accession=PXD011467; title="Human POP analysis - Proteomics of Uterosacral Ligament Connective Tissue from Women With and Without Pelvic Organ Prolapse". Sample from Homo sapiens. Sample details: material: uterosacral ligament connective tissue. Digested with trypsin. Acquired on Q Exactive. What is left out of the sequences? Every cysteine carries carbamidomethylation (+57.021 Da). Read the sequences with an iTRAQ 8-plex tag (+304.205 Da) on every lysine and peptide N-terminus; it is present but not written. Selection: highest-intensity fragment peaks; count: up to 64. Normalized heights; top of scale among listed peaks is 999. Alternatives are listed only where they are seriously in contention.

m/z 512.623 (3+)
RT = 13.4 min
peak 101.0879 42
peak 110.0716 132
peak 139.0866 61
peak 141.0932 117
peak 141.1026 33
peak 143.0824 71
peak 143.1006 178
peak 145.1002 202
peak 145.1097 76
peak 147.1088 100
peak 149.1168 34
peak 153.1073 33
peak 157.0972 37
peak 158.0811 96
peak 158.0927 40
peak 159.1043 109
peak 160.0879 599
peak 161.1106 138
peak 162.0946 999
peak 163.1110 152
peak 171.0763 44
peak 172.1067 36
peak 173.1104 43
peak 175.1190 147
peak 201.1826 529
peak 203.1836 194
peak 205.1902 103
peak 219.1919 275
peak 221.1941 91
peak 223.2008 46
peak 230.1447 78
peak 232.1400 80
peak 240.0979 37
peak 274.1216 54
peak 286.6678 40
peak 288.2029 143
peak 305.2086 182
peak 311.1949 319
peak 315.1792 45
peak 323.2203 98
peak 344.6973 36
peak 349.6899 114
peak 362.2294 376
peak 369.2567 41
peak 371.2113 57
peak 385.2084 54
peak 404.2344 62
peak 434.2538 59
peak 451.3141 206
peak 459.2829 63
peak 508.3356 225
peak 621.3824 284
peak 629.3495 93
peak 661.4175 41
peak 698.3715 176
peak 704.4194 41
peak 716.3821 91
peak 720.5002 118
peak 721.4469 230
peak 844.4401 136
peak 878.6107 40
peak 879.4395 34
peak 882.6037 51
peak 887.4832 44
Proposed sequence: GPP[Oxidation]GSAGAP[Oxidation]GK
How sure: medium, 75%
Lower-ranked matches: none found
Observed mass: 1534.847 Da
Fragment annotation: 451.3141 [y1], 508.3356 [y2], 621.3824 [y3], 311.1949 [y3²⁺], 362.2294 [b1], 459.2829 [b2], 629.3495 [b4], 716.3821 [b5], 844.4401 [b7], 698.3715 [b5-H2O], 305.2086 [intact tag]